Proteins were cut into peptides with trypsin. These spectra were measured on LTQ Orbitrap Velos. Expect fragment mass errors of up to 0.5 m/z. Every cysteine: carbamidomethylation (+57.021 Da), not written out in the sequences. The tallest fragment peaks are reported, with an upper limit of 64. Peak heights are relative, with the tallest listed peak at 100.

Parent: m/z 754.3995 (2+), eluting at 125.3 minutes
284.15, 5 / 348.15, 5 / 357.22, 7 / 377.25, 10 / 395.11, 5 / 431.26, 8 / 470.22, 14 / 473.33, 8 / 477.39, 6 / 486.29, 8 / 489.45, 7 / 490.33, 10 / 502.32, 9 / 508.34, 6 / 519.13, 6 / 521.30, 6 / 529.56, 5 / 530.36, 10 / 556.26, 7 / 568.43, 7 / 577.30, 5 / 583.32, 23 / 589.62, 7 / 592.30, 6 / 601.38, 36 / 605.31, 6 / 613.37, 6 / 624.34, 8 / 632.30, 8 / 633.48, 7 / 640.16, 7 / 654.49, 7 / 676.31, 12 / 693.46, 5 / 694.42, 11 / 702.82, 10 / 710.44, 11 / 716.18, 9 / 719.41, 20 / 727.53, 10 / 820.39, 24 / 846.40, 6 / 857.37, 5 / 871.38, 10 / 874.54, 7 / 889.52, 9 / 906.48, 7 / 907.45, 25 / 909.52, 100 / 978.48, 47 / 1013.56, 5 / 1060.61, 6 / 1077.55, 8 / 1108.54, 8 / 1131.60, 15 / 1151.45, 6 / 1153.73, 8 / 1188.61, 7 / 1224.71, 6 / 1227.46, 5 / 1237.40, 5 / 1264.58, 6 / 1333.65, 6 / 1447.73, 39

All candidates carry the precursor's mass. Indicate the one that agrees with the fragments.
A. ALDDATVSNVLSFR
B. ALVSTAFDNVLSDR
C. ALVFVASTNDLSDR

(C)
Count the b and y ions that match: 3 for A, 8 for B and 16 for C.

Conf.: near certain, 99%
Fragment ions: 978.48: y9+, 601.38: b6+, 907.45: y8+, 820.39: y7+, 583.32: b6-H2O+, 719.41: y6+, 1131.60: b11+, 530.36: b5+, 377.25: y3+, 490.33: y4+, 502.32: a5+, 889.52: y8-H2O+, 473.33: y4-NH3+, 431.26: b4+, 1077.55: y10+, 1333.65: b13+, 1224.71: y11+, 605.31: y5+, 1060.61: y10-NH3+, 284.15: b3+